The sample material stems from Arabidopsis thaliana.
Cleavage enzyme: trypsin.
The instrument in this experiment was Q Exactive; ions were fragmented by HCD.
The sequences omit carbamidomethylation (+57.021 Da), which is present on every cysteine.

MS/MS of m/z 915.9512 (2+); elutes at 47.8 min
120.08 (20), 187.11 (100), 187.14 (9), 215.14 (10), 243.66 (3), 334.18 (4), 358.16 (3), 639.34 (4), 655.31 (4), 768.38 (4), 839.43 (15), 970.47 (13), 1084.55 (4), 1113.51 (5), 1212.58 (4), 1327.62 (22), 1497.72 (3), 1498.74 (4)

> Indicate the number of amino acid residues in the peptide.
Length: 17 residues.

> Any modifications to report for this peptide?
No reportable modification.

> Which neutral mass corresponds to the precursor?
A neutral mass of 1829.888 Da follows from (m/z − 1.00728) × 2.

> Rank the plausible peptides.
TLTSVHEAMLEDVAFPA (prob. 99%)

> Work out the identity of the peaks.
  187.11 y(2)
  1327.62 b(12)
  120.08 imm F
  839.43 b(8)
  970.47 b(9)
  215.14 b(2)
  187.14 a(2)
  1212.58 b(11)
  768.38 b(7)
  639.34 b(6)
  655.31 b(12)-H2O++
  334.18 y(3)
  1497.72 b(14)
  358.16 int LED

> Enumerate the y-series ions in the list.
y2 and y3.